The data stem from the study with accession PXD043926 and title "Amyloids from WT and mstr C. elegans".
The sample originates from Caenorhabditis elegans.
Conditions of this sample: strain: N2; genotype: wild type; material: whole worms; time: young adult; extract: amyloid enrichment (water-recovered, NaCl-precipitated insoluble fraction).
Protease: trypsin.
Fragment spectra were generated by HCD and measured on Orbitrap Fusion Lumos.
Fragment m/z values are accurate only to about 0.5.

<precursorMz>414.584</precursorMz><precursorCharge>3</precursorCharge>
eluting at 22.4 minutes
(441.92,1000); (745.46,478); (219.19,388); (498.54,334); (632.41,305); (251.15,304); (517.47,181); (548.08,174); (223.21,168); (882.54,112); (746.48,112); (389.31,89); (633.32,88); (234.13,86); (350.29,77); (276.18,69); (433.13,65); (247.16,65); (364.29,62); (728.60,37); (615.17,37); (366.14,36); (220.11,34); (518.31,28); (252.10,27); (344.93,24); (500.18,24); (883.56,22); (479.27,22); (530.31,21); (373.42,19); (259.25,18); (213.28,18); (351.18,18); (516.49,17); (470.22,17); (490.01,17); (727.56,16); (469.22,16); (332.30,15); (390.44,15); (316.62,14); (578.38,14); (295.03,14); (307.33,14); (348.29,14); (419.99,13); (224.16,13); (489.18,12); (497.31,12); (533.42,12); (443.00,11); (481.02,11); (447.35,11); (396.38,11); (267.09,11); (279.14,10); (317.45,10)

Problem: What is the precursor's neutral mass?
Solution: 1240.730 Da, from (m/z − 1.00728) × 3.

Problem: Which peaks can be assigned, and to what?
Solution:
276.18,y2 +TR
389.31,y3 +I
517.47,y4 +K
632.41,y5 +D
745.46,y6 +I
882.54,y7 +H
441.92,y7^2+
498.54,y8^2+ +I
548.08,y9^2+ +V
247.16,b2 +FV
364.29,y6-H2O^2+
479.27,b4-H2O
219.19,a2
390.44,y3 isotope
518.31,y4 isotope
633.32,y5 isotope
746.48,y6 isotope
883.56,y7 isotope

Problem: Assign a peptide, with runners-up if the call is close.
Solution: FVIHIDKITR
Match probability: 99%

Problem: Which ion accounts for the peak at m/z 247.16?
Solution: Ion b2 is the peak at m/z 247.16: the first 2 residues (FV), charge 1+.

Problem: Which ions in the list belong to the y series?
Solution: y2, y3, y4, y5, y6, y7, y8 and y9.